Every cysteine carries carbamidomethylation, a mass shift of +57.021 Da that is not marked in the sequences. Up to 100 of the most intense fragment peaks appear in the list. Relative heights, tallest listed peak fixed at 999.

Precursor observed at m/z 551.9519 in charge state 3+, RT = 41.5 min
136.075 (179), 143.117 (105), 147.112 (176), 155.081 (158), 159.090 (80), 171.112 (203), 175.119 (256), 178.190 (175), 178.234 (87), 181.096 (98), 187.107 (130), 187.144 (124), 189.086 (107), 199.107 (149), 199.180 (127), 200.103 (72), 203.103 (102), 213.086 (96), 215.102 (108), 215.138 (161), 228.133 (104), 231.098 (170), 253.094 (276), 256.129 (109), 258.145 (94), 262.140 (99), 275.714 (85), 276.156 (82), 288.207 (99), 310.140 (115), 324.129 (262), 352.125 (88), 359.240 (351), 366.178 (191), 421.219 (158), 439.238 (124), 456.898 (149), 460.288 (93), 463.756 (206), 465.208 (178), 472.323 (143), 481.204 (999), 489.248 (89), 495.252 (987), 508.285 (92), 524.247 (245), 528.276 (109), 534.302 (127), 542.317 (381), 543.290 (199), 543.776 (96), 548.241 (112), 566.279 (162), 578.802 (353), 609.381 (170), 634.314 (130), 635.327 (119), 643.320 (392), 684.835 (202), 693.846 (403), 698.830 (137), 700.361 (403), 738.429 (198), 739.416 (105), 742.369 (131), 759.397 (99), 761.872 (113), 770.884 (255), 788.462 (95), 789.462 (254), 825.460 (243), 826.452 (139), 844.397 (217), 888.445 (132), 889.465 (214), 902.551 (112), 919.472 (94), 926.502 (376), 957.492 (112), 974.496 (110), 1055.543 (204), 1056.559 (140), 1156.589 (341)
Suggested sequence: LGPTETETSEHIAIR
How sure: 99%
Formula: C70H116N20O26
Mass error: -1.9 ppm
Bonds covered: 14 of 14
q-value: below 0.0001
Protein: Synemin (SYNM, O15061)
Organism: Homo sapiens
Residues whose order the peaks leave open: none
Labelled peaks: 143.117 a2, 171.112 b2, 175.119 y1, 256.129 int GPT, 288.207 y2, 359.240 y3, 463.756 y8^2, 472.323 y4, 495.252 y13^3, 528.276 y9^2, 578.802 y10^2, 609.381 y5, 634.314 y11-H2O^2, 643.320 y11^2, 684.835 y12-H2O^2, 693.846 y12^2, 738.429 y6, 742.369 y13^2, 761.872 y14-H2O^2, 770.884 y14^2, 825.460 y7, 926.502 y8, 1055.543 y9, 1156.589 y10

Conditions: The sample material stems from Homo sapiens. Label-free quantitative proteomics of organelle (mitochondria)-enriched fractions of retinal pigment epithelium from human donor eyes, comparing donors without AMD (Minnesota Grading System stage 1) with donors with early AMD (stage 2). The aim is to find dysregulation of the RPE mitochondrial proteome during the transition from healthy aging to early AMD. Conditions of this sample: material: retinal pigment epithelium, organelle-enriched fraction; clinical group: early AMD (Minnesota Grading System stage 2). Digestion enzyme: trypsin. MS used: Orbitrap Fusion Lumos.